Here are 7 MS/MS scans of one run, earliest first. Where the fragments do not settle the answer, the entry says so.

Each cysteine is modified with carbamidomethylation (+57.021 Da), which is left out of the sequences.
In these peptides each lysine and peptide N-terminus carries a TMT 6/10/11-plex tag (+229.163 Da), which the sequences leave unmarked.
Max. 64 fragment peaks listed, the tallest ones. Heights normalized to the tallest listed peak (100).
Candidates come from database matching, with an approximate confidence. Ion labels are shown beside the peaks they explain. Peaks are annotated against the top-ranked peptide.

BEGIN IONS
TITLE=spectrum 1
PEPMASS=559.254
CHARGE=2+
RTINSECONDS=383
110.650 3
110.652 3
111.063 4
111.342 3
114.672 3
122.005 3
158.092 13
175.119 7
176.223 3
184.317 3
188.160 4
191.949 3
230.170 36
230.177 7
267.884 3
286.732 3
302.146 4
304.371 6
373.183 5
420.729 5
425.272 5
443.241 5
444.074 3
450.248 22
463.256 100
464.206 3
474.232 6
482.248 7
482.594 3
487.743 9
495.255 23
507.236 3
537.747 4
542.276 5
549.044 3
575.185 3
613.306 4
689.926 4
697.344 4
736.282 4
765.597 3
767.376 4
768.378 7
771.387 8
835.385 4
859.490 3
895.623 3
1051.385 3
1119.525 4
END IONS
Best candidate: no reliable match

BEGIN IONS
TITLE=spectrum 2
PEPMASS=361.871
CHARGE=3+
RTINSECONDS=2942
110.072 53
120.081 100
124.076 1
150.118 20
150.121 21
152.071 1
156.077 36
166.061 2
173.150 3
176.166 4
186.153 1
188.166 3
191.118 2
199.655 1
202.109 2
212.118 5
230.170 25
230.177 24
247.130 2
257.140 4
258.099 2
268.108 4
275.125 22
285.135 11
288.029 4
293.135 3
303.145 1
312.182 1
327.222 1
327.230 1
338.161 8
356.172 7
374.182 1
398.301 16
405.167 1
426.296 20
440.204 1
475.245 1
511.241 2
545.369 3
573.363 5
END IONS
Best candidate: no reliable match

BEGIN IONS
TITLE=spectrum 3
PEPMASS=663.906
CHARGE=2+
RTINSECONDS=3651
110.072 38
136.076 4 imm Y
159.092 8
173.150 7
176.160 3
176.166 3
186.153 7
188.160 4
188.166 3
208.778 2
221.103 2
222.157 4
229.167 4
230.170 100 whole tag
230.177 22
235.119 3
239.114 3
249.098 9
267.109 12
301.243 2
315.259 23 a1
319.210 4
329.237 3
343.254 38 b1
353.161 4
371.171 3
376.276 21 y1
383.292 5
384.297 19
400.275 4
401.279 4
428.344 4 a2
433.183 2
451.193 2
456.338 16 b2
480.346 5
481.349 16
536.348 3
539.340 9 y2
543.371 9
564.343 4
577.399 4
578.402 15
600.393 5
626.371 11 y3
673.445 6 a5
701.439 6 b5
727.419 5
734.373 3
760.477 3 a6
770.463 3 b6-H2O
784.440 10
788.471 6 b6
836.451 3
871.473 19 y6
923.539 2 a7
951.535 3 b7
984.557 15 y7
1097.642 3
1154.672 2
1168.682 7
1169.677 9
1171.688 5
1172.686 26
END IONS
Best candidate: LLTGSSYK
Estimated probability: 0.55
Next best: something unlisted (0.45)

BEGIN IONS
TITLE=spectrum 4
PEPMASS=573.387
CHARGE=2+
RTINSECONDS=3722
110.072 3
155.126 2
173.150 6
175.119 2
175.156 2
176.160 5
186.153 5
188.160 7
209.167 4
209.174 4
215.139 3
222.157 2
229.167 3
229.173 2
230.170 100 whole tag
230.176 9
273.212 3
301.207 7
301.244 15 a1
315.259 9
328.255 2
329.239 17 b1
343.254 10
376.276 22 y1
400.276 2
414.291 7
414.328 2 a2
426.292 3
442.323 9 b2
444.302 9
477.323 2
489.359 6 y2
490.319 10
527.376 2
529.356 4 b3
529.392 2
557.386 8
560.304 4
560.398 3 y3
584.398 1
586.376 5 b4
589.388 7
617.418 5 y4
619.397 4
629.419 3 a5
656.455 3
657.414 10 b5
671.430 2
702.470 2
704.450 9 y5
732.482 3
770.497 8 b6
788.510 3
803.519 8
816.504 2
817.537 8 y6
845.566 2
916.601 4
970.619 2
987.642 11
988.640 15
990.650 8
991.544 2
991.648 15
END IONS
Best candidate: VLSGALK
Estimated probability: 0.85
Next best: something unlisted (0.15)
Calculated monoisotopic mass: 1144.7585 Da

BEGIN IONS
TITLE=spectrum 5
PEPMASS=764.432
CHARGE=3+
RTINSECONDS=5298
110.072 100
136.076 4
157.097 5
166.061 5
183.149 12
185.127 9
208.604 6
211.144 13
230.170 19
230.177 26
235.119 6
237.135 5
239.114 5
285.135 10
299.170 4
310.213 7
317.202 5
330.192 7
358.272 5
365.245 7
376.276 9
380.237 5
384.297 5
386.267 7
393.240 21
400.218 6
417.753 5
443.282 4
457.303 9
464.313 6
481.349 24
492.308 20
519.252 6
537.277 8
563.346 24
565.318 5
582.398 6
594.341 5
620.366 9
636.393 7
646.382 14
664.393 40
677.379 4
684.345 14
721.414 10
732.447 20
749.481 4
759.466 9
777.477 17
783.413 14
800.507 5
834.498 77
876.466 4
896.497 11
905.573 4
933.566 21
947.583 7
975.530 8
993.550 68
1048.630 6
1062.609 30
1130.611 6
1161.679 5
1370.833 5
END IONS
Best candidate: no confident match

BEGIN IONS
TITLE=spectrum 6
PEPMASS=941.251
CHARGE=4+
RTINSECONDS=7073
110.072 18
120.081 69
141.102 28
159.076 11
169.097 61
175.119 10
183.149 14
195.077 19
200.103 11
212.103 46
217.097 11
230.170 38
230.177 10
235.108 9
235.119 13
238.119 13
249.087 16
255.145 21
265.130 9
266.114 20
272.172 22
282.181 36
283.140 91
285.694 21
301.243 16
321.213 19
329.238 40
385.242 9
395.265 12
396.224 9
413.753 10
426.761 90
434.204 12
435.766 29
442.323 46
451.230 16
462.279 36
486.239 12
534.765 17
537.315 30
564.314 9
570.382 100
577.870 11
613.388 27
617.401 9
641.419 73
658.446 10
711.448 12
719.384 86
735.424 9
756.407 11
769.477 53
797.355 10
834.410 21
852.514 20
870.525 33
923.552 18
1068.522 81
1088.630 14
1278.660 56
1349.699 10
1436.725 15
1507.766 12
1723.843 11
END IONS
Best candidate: no confident match

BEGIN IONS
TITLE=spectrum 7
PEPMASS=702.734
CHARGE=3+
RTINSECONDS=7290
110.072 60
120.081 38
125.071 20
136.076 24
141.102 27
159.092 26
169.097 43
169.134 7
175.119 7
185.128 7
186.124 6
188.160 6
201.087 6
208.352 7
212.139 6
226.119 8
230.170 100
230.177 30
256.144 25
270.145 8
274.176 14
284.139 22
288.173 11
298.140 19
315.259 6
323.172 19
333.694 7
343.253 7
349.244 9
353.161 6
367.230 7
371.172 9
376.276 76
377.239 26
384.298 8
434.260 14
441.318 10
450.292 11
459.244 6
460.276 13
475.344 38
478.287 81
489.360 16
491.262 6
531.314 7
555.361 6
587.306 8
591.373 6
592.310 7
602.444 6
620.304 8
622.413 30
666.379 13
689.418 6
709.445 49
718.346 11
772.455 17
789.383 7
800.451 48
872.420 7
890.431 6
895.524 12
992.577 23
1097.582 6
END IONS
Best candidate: unidentified

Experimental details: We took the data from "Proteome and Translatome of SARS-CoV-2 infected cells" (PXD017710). Material from Homo sapiens was analysed. Experimental condition: run type: fraction series; material: cells; fraction: 7. The peptides come from proteins digested with trypsin. The spectra come from Q Exactive HF, and fragmentation was by HCD.